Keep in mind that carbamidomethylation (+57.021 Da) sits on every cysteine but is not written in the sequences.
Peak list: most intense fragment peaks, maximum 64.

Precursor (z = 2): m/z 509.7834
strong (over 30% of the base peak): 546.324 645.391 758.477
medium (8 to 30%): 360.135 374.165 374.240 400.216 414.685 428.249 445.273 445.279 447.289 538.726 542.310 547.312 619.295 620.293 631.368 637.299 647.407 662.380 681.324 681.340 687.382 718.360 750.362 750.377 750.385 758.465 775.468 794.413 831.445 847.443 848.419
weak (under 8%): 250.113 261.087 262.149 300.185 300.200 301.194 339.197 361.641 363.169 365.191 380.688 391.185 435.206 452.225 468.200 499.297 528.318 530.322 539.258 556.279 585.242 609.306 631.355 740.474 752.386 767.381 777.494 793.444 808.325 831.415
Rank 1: EMIVTANLK - 98%
Chemical formula: C44H79N11O14S
Calculated mass: 1017.5529 Da
Share of listed intensity explained: 35%
Bonds covered: 5 of 8
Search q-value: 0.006
Protein match: VCBS repeat-containing protein (NEF87_004126, A0ABY6HWT4)
Species: Candidatus Lokiarchaeum
Labelled peaks: 261.087: b2 | 374.240: y3 | 400.216: internal TANL | 428.249: y4-NH3 | 445.279: y4 | 528.318: y5-H2O | 546.324: y5 | 556.279: b5-H2O | 645.391: y6 | 740.474: y7-H2O | 758.477: y7

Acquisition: Source species: Candidatus Lokiarchaeum ossiferum. The study asks which proteins interact with the archaeal actin homologue (Lokiactin) in the Asgard archaeon Candidatus Lokiarchaeum ossiferum, as part of work on actin-dependent protrusion dynamics and crawling motility. Formaldehyde-crosslinked enrichment cultures were lysed, and Lokiactin complexes were immunoprecipitated with an anti-Lokiactin antibody, with IgG beads as the negative control, in replicate pull-downs. Experimental condition: material: formaldehyde-crosslinked cell lysate; treatment: IgG beads (control); extract: immunoprecipitation, on-bead digest. The digestion used trypsin. Data were collected on timsTOF HT.